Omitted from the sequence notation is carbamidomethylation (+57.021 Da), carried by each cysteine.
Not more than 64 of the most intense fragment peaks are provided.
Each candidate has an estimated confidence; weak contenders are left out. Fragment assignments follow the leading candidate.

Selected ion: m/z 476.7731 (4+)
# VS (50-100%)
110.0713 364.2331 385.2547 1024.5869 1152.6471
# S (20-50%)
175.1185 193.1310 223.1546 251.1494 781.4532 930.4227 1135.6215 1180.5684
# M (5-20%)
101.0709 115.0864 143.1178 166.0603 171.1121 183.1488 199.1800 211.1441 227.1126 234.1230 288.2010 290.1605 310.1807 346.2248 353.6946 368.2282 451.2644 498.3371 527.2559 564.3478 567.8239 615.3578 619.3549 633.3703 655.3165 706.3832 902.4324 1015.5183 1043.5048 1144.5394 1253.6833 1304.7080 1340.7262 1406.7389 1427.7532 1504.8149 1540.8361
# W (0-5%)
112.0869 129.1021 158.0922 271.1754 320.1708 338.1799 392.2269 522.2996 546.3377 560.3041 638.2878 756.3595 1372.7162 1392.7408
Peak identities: 175.12: y1; 288.20: y2; 385.25: y3; 193.13: y3(2+); 498.34: y4; 781.45: y7; 1024.59: y9; 1152.65: y10; 1253.68: y11; 1340.73: y12; 1427.75: y13; 1540.84: y14; 364.23: b3; 564.35: b5; 1406.74: b13; 158.09: y1-NH3; 271.18: y2-NH3; 368.23: y3-NH3; 1135.62: y10-NH3; 567.82: y10-H2O(2+); 346.22: b3-H2O; 546.34: b5-H2O; 633.37: b6-H2O; 199.18: a2; 183.15: int IP-CO; 211.14: int IP; 223.15: int IH-CO; 251.15: int IH; 320.17: int HLS-H2O; 338.18: int HLS; 451.26: int IHLS; 101.07: immonium Q; 110.07: immonium H; 112.09: immonium R-NH3
Leading candidate: LIHLSSTQSRPGEIPLR [95%]
PTMs: none | Formula: C83H142N26O25 | Precursor mass error: -0.3 ppm | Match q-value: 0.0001 | Protein: Protein SLFN14 (SLFN14, P0C7P3)

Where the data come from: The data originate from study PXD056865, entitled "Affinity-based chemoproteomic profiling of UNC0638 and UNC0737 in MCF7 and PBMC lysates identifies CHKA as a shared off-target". The sample is from Homo sapiens. Protease used: trypsin. Instrument of acquisition: Q Exactive. Note that fragments of known charge are reported as if singly charged.